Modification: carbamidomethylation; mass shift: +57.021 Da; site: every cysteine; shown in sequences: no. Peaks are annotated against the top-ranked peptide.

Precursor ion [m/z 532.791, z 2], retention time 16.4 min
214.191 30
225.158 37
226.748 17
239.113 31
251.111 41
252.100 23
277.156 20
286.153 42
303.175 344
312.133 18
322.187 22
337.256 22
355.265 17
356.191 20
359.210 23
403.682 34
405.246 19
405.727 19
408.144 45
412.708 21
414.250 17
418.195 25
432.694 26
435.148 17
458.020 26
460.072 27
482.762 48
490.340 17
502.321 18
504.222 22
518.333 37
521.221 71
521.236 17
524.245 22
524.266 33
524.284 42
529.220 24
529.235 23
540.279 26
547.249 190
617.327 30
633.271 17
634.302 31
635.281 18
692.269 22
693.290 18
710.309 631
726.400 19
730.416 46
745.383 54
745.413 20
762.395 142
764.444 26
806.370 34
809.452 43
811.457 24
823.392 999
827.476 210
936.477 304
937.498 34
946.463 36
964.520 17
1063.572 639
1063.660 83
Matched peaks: 823.392 [y6]; 710.309 [y5]; 303.175 [y2]; 936.477 [y7]; 547.249 [y4]; 762.395 [b6]; 521.221 [internal IYED]; 745.383 [b6-NH3]; 524.284 [parent-NH3++]; 286.153 [y2-NH3]; 518.333 [b4]; 225.158 [b2-NH3]; 806.370 [y6-NH3]; 403.682 [y6-NH3++]; 214.191 [a2]; 529.235 [y4-H2O]; 337.256 [b3-H2O]; 277.156 [internal IY]; 693.290 [y5-NH3]; 355.265 [b3]; 490.340 [a4]
Proposed peptide: KIIYEDQR
Chance of being right: 99%
Mods: none
Elemental formula: C47H77N13O15
Calculated mass: 1063.5662 Da
Matched intensity: 61%
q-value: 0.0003
From protein: Uncharacterized protein (CCNA_01480, A0A0H3C815)
Position in protein: 96-103
Measured neutral mass: 1063.567 Da
Peptide ends: one end was not made by the enzyme
Residues whose order the peaks leave open: E5-D6, Q7-R8

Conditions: This sample is of Caulobacter vibrioides NA1000 origin. Sample details: strain: NA1000; material: whole cells. The protease used was trypsin. Acquisition instrument: timsTOF Pro.